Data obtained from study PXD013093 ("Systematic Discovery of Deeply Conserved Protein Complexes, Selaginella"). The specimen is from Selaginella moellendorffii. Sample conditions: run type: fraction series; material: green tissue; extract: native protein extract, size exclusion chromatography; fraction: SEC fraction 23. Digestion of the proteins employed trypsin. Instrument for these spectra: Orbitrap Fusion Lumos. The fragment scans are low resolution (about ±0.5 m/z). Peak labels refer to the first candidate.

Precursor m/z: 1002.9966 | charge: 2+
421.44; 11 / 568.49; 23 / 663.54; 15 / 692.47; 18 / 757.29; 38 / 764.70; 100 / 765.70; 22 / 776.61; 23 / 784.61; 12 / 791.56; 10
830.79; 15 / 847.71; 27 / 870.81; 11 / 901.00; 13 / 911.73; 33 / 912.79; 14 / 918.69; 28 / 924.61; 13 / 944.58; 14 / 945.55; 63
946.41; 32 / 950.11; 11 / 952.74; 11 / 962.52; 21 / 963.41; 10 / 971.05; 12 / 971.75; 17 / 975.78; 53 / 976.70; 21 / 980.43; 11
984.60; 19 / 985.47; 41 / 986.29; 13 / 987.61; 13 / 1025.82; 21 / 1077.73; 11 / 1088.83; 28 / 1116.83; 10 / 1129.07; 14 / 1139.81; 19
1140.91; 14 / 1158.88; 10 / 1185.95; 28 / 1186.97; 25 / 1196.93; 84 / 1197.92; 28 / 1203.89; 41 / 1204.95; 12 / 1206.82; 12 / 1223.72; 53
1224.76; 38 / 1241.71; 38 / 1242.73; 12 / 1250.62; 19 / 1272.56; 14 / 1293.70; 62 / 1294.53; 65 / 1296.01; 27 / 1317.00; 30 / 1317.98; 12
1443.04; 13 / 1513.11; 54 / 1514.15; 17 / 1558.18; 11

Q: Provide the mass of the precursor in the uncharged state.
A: A neutral mass of 2003.979 Da follows from (m/z − 1.00728) × 2.

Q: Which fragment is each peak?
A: 663.54 -> y6+, 776.61 -> y7+ +L, 847.71 -> y8+ +A, 918.69 -> y9+ +A, 975.78 -> y10+ +G, 1088.83 -> y11+ +L, 1203.89 -> y12+ +D, 1317.00 -> y13+ +L, 1513.11 -> y15+ +PV, 757.29 -> y15++, 1158.88 -> b11+, 784.61 -> b7-H2O+, 976.70 -> y10+ iso1, 1204.95 -> y12+ iso1, 1317.98 -> y13+ iso1, 1514.15 -> y15+ iso1

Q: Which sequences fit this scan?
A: EESFPVLDLGAALNSSEAR
Confidence: 99%

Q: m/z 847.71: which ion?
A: m/z 847.71 = y8+; the last 8 residues (ALNSSEAR), charge 1+.

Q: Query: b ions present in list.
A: b11.

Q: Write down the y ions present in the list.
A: y6, y7, y8, y9, y10, y11, y12, y13 and y15.

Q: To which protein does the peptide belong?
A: 2-oxoacid-dependent dioxygenase (SELMODRAFT_453232, D8RAH4), residues 59 to 77 (shared; other genes: 4).